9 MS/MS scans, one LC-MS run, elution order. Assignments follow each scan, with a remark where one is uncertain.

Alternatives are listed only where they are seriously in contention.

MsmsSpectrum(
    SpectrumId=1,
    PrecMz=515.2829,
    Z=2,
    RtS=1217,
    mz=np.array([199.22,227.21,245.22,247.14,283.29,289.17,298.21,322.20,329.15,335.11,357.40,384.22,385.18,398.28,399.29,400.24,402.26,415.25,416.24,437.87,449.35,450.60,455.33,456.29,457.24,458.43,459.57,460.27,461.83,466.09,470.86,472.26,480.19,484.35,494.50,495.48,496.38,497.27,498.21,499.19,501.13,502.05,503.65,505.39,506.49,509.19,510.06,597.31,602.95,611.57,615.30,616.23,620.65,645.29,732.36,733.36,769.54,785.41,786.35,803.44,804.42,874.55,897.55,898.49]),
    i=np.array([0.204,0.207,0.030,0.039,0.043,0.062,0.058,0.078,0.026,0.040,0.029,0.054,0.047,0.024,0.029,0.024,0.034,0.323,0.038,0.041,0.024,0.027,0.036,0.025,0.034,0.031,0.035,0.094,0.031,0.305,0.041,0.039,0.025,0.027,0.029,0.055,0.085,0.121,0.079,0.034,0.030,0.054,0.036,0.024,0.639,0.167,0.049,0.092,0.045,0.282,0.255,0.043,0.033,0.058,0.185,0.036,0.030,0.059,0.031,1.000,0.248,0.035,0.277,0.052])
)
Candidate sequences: {"LIASETPGKN": "99%"}
Precursor error: +1.0 ppm
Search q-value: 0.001
Protein match: Kallistatin (SERPINA4, P29622)
Protein's organism: Homo sapiens
Precursor neutral mass: 1028.551 Da
Interpreted peaks:
mz,ion
803.44,y8
506.49,precursor-H2O++
415.25,y4
897.55,b9
615.30,b6
804.42,y8 isotope
227.21,b2
199.22,a2
732.36,y7
497.27,b5-NH3
597.31,b6-H2O
496.38,b5-H2O
785.41,y8-H2O
645.29,y6
298.21,b3
616.23,b6 isotope
416.24,y4 isotope
733.36,y7 isotope
769.54,b8
398.28,y4-NH3

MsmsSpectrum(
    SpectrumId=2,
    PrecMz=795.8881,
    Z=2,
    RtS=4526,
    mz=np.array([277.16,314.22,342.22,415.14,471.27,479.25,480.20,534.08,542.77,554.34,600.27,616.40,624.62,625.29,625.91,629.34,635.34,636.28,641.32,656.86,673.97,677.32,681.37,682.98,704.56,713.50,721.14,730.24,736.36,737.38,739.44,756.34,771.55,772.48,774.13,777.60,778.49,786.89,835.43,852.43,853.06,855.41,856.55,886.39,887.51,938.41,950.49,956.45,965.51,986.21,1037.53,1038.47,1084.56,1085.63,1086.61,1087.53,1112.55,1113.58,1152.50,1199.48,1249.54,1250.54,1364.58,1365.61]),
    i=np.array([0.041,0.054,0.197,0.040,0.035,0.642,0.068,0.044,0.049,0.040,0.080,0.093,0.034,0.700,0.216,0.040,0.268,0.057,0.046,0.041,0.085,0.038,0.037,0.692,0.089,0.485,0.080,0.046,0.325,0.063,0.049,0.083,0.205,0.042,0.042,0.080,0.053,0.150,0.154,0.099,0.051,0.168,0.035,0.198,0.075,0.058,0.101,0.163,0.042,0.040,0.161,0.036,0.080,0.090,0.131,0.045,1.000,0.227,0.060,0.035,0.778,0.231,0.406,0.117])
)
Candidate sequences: {"LLDPDSN(deam)VTRPSEF": "99%"}
Precursor error: +2.7 ppm
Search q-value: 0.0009
Protein match: Aminopeptidase N (ANPEP, P15144)
Protein's organism: Homo sapiens
Precursor neutral mass: 1589.762 Da
Interpreted peaks:
mz,ion
1112.55,b10
1249.54,y11
625.29,y11++
682.98,y12++
479.25,y4
713.50,b13++
1364.58,y12
736.36,y6
635.34,y5
1250.54,y11 isotope
1113.58,b10 isotope
342.22,b3
855.41,b8
956.45,b9
1037.53,y9
835.43,y7
786.89,precursor-H2O++
1365.61,y12 isotope
950.49,y8
616.40,y11-H2O++
673.97,y12-H2O++
756.34,b7
1084.56,a10
480.20,y4 isotope
737.38,y6 isotope
1152.50,y10
938.41,b9-H2O
636.28,y5 isotope
314.22,a3
641.32,b6
277.16,y2-H2O
554.34,b5
1038.47,y9 isotope
856.55,b8 isotope

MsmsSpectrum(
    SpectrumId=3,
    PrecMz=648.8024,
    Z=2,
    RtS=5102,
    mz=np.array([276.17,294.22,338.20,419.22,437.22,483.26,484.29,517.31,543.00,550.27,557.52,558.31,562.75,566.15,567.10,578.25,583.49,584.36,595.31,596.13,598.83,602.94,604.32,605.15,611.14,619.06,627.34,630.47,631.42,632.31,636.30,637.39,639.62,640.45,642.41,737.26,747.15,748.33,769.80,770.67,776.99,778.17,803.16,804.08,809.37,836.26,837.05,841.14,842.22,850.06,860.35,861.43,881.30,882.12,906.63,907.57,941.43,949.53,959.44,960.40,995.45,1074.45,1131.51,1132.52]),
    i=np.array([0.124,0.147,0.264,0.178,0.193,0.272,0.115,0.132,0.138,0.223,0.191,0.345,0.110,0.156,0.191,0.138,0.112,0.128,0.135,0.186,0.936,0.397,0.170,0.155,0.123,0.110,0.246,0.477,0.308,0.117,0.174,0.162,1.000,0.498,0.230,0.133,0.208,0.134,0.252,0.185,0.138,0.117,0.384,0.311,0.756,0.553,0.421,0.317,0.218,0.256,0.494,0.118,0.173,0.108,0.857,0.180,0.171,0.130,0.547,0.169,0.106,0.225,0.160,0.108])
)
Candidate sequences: {"TVTGGDSEIVDGF": "99%"}
Precursor error: +1.6 ppm
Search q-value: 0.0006
Protein match: Gamma-butyrobetaine dioxygenase (BBOX1, O75936)
Protein's organism: Homo sapiens
Precursor neutral mass: 1295.590 Da
Interpreted peaks:
mz,ion
639.62,precursor-H2O++
959.44,b10
860.35,b9
338.20,y3
1074.45,b11
550.27,y5
747.15,b8
437.22,y4
881.30,y8
941.43,b10-H2O
960.40,b10 isotope
1131.51,b12
861.43,b9 isotope
882.12,y8 isotope
1132.52,b12 isotope
995.45,y10

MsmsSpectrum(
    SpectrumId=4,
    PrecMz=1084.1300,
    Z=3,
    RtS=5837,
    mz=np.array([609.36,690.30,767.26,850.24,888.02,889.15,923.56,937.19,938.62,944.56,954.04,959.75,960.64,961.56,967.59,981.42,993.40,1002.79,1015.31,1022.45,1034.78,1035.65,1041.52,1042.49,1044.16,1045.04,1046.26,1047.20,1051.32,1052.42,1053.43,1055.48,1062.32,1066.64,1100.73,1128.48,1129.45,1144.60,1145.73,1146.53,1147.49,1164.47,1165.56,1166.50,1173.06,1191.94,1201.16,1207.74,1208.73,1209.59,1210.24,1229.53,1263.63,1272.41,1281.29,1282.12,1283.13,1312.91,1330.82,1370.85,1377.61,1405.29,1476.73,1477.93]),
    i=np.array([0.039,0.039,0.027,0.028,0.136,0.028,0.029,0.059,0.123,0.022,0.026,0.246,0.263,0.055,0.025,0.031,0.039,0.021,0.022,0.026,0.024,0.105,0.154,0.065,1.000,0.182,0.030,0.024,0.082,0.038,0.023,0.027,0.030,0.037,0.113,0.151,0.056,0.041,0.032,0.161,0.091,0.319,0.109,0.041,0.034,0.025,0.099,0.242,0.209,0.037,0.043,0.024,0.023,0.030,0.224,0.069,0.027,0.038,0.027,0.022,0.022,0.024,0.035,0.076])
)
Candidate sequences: {"TSSEDAVC(cam)GGSLPNTPEGN(deam)FTSPGYDGVRN(deam)Y": "70%"}
Precursor neutral mass: 3249.368 Da
Interpreted peaks:
mz,ion
1044.16,y19++
1164.47,b12
1281.29,y24++
1146.53,b12-H2O
1041.52,y9
1128.48,y10
888.02,y16++
938.62,y17++
1100.73,y20++
1165.56,b12 isotope
1201.16,y23++
1147.49,b12-H2O isotope
1051.32,b11
1042.49,y9 isotope
1129.45,y10 isotope
609.36,y5
690.30,b7
1052.42,b11 isotope
1476.73,b15
850.24,b8
1229.53,y11
944.56,y8

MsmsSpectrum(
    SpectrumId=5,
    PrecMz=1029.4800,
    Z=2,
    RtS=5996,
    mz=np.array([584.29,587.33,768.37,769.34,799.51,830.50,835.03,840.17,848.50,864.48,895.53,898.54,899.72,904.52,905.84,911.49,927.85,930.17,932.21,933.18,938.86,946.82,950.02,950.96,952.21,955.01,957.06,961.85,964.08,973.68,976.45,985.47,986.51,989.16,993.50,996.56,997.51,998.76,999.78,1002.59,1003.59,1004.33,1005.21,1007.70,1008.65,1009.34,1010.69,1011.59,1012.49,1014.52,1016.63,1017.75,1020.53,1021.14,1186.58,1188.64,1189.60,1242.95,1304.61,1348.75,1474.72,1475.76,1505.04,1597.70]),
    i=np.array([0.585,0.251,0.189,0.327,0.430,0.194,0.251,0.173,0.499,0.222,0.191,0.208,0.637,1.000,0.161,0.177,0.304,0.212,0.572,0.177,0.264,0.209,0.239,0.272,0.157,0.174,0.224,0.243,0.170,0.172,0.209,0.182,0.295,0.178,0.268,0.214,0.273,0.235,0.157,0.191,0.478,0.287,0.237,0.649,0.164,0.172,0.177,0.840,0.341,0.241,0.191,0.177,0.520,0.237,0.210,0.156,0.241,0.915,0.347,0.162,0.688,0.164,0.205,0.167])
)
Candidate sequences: {"SYPLPKGPSDFN(deam)GLPM(ox)GTY": "98%"}
Precursor error: +0.1 ppm
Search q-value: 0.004
Protein match: IST1 homolog (IST1, P53990)
Protein's organism: Homo sapiens
Precursor neutral mass: 2056.945 Da
Interpreted peaks:
mz,ion
904.52,y17++
1474.72,b14
584.29,y5
1020.53,precursor-H2O++
799.51,y15++
1304.61,b12
1189.60,b11
1016.63,y9
1597.70,y15
1475.76,b14 isotope

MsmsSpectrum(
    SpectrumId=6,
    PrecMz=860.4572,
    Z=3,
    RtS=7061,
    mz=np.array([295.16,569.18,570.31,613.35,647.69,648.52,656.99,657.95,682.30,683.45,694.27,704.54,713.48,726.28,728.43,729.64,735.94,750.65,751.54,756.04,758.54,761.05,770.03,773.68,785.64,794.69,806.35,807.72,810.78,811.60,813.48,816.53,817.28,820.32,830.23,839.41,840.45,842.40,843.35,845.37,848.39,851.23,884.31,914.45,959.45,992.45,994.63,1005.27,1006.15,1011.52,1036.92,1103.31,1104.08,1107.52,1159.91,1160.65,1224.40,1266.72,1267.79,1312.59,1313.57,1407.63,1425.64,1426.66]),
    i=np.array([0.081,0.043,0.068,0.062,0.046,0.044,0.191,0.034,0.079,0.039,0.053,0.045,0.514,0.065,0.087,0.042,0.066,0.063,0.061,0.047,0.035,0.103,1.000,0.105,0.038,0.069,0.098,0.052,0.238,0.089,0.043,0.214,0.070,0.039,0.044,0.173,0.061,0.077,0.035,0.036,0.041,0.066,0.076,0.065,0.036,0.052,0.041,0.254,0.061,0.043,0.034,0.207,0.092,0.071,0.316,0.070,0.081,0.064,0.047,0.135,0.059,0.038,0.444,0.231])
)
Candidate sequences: {"VRVKLEDENDNPPIFNQPVIEL with an M+1 precursor": "90%"}
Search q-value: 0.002
Protein match: Protocadherin-9 (PCDH9, Q9HC56)
Protein's organism: Homo sapiens
Precursor neutral mass: 2578.350 Da (M+1 peak)
Interpreted peaks:
mz,ion
1159.91,b20++
1005.27,b17++
816.53,b21+++
1103.31,b19++
656.99,b11++
1312.59,b11
773.68,b20+++
1224.40,b21++
570.31,y5
1266.72,y11
1313.57,b11 isotope
1267.79,y11 isotope
959.45,y8

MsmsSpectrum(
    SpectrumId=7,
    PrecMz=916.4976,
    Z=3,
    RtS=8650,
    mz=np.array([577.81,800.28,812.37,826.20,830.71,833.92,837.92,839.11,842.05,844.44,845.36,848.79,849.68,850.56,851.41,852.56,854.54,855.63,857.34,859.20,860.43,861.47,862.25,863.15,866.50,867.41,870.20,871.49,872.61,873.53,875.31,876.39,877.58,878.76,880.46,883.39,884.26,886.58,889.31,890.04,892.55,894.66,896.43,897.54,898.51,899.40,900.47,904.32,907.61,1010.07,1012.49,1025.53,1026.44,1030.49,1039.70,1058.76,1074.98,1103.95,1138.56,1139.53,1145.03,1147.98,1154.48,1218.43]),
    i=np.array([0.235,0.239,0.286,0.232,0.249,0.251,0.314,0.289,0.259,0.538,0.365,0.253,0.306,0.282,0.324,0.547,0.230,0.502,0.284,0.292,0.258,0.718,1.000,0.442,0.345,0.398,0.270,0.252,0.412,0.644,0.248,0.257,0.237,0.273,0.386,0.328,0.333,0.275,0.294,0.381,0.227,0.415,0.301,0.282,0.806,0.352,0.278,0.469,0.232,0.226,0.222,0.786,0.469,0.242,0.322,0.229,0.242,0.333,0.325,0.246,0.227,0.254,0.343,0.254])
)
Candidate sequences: {"SLAQVKDILADVVQKLPEEKTQMY with an M+1 precursor": "90%"}
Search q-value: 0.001
Protein match: Aldehyde oxidase (AOX1, Q06278)
Protein's organism: Homo sapiens
Precursor neutral mass: 2746.471 Da (M+1 peak)
Interpreted peaks:
mz,ion
1025.53,y8
861.47,b16++
855.63,b8
1026.44,y8 isotope
890.04,y15++
1138.56,y9
849.68,y22+++
812.37,b22+++
1139.53,y9 isotope
577.81,b11++
854.54,y14++

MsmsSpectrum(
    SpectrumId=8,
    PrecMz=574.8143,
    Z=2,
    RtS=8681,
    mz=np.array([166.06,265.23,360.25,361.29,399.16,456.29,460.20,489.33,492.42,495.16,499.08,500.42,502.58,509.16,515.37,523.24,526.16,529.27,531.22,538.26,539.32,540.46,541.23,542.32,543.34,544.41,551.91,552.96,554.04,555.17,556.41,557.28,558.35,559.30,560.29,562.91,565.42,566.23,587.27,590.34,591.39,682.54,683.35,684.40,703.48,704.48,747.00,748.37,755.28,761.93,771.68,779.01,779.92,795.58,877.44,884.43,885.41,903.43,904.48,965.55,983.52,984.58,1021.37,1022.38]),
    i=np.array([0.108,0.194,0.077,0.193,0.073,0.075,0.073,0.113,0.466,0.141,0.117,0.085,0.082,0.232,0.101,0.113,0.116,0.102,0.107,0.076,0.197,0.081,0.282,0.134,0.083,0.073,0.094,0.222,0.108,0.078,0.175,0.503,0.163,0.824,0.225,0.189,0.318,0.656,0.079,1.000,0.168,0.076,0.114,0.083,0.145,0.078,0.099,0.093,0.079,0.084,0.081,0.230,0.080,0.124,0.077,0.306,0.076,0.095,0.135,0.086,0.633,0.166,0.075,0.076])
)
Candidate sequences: {"SAISSLPDIVF": "99%"}
Precursor error: +1.4 ppm
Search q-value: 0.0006
Precursor neutral mass: 1147.614 Da
Interpreted peaks:
mz,ion
590.34,y5
559.30,b6
566.23,precursor-H2O++
983.52,b10
884.43,b9
541.23,b6-H2O
560.29,b6 isotope
265.23,y2
591.39,y5 isotope
984.58,b10 isotope
703.48,y6
542.32,b6-H2O isotope
166.06,y1
965.55,b10-H2O
704.48,y6 isotope
360.25,y3-H2O
877.44,y8
885.41,b9 isotope

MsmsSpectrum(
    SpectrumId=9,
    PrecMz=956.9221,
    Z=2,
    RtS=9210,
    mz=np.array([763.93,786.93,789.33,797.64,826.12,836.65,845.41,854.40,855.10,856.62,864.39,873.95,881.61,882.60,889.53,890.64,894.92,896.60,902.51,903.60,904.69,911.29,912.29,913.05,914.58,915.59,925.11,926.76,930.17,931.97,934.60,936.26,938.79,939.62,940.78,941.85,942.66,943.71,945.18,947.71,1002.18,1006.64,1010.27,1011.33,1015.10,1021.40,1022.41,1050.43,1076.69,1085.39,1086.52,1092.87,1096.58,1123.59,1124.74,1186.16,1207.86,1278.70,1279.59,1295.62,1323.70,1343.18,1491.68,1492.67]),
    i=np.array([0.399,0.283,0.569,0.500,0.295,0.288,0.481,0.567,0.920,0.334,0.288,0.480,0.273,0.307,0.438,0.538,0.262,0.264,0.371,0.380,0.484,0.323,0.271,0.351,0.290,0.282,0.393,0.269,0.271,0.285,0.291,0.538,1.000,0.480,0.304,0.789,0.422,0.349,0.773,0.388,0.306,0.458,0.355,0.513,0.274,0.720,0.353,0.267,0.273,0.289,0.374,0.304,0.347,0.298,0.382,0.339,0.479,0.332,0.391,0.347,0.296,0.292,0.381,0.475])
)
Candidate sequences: unassigned
Precursor neutral mass: 1911.830 Da

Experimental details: The sample was prepared from Homo sapiens. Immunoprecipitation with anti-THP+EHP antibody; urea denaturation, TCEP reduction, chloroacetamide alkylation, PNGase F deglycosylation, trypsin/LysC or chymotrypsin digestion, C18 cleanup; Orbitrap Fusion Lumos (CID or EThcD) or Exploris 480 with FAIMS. Experimental condition: method: Orbitrap Fusion Lumos, chymotrypsin digest, CID. Protease: chymotrypsin. How were the ions fragmented? By CID. Fragments were measured at unit resolution, so match them within 0.5 m/z.